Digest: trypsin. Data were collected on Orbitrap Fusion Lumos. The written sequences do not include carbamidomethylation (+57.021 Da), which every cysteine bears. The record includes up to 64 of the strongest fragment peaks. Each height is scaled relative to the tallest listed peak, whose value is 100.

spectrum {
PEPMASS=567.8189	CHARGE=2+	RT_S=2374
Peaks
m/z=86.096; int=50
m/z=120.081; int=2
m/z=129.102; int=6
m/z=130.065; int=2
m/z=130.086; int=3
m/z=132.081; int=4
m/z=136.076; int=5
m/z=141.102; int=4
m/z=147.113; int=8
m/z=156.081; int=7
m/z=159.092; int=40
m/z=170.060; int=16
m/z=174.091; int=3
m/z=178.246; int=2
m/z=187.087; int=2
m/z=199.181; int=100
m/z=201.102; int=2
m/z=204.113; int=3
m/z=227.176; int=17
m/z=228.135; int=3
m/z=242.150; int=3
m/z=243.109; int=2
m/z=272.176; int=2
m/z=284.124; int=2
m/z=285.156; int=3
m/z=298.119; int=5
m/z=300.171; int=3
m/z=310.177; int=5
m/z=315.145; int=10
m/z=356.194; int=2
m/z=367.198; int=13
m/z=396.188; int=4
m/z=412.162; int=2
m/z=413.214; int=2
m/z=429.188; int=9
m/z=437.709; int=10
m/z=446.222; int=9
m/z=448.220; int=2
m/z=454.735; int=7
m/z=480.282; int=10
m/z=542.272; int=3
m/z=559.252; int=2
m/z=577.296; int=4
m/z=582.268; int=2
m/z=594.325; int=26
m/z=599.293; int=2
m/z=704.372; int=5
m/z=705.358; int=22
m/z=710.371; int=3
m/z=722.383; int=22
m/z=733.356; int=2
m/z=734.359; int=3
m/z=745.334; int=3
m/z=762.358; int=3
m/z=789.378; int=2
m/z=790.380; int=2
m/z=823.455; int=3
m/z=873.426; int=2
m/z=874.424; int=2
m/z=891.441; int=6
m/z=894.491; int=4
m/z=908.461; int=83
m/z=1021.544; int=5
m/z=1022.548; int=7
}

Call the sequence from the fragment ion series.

The precursor m/z of 567.8189 at charge 2+ translates to a neutral mass of 1133.623 Da.

Series: y; read from: C-terminus; start: water plus a proton (19.018):
y1 147.113: +128.095 = K
y2 310.177: +163.064 = Y
y3 367.198: +57.021 = G
y4 480.282: +113.084 = L/I
y5 594.325: +114.043 = N
y6 722.383: +128.058 = Q
y7 908.461: +186.078 = W
y8 1021.544: +113.083 = L/I
Last y -> MH+ (whole peptide): 113.09 = L/I

Assigned peptide LIWQNLGYK, theoretical mass 1133.623 Da. These steps cannot tell L from I.

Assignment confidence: 0.99
What each peak is:
86.096,imm(L/I)
129.102,y1-H2O
130.086,y1-NH3
136.076,imm(Y)
147.113,y1
159.092,imm(W)
199.181,a2
227.176,b2
228.135,int. NL
243.109,int. QN
272.176,int. IW-CO
285.156,int. NLG
300.171,int. IW
310.177,y2
315.145,int. WQ
356.194,int. QNL
367.198,y3
413.214,int. QNLG
429.188,int. WQN
446.222,y7-NH3++
448.220,int. NLGY
454.735,y7++
480.282,y4
542.272,int. IWQN
577.296,y5-NH3
594.325,y5
705.358,y6-NH3
722.383,y6
891.441,y7-NH3
908.461,y7
1021.544,y8
Another precursor seems to contribute: AGIALTDTFVK (2+), giving b3 242.150, y6 710.371, y7 823.455, y8 894.491